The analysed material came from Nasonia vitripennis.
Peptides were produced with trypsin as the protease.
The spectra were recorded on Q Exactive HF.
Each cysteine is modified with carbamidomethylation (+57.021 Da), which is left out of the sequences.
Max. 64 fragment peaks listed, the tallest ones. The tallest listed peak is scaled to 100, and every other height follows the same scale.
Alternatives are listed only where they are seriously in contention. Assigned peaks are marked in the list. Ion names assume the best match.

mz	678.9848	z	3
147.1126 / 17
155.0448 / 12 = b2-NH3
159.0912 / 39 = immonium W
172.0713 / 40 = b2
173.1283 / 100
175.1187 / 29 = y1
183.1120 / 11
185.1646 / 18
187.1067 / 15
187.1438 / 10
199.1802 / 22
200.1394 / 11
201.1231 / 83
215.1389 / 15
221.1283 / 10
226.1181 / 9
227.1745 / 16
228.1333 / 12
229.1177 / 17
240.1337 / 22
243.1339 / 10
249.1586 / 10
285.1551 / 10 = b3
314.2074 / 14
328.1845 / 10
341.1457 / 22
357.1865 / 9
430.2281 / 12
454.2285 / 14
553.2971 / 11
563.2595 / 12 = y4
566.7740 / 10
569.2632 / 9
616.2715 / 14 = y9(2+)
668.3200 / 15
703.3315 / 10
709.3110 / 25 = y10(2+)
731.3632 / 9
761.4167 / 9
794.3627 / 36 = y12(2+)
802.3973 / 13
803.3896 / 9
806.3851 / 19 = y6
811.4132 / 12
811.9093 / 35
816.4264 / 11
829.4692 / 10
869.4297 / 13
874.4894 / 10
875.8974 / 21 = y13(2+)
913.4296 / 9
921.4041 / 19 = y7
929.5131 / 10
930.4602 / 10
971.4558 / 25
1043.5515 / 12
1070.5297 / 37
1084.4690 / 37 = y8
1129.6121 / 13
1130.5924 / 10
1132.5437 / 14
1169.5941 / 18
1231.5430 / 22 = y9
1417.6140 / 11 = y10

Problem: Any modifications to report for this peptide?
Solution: None to report.

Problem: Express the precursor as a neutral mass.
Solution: Neutral mass: 2033.933 Da; formula: (m/z − 1.00728) × 3.

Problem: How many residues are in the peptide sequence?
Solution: 16 residues.

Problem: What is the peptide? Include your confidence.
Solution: GNIYGIWFYDKDECVR [99%]

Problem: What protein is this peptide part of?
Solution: mRNA-decapping enzyme C-terminal domain-containing protein (100116777, A0A7M7QXZ6), residues 101 to 116.

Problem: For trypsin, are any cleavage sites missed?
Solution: Yes; the enzyme missed 1, after K11.

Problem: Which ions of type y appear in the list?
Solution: y1, y4, y6, y7, y8, y9, y10, y12 and y13.

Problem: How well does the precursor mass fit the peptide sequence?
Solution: The calculated m/z comes out at 678.9841, for an error of +1.0 ppm.